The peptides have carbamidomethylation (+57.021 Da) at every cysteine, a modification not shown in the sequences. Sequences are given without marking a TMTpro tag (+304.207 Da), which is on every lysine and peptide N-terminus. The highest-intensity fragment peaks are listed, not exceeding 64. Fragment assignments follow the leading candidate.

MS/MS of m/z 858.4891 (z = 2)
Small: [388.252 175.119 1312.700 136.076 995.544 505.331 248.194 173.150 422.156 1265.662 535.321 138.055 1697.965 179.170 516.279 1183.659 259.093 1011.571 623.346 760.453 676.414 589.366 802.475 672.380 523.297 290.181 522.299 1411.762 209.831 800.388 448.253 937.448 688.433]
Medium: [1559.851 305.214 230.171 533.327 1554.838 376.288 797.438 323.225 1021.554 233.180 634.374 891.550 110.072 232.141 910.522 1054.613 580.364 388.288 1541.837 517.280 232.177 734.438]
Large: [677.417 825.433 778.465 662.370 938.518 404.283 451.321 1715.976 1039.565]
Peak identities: y1 +K at 451.32; y2 +E at 580.36; y3 +P at 677.42; y4 +T at 778.47; y5 +I at 891.55; y6 +Y at 1054.61; y7 +E at 1183.66; y8 +E at 1312.70; b1 +V at 404.28; b2 +E at 533.33; b3 +E at 662.37; b4 +Y at 825.43; b5 +I at 938.52; b6 +T at 1039.57; b8 +PE at 1265.66; y4-H2O at 760.45; b6-H2O at 1021.55; a1 at 376.29; a2 at 505.33; a3 at 634.37; a4 at 797.44; a5 at 910.52; a6 at 1011.57; precursor at 1715.98; internal EE at 259.09; internal EEY at 422.16; imm(Y) at 136.08; intact tag at 305.21
Best candidate: VEEYITPEK
Confidence: very high, 99%
Elemental formula: C66[13C]14H128N12[15N]4O24
Matched intensity: 75%
Protein: Lipoyl synthase, mitochondrial (LIAS, O43766)
Residues: 319-327
Protein's organism: Homo sapiens
Residues the ladder does not order: none

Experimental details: Origin (species): Homo sapiens. Protease for the digest: trypsin. Instrument for these spectra: Q Exactive HF-X. Note that fragments of known charge are reported as if singly charged.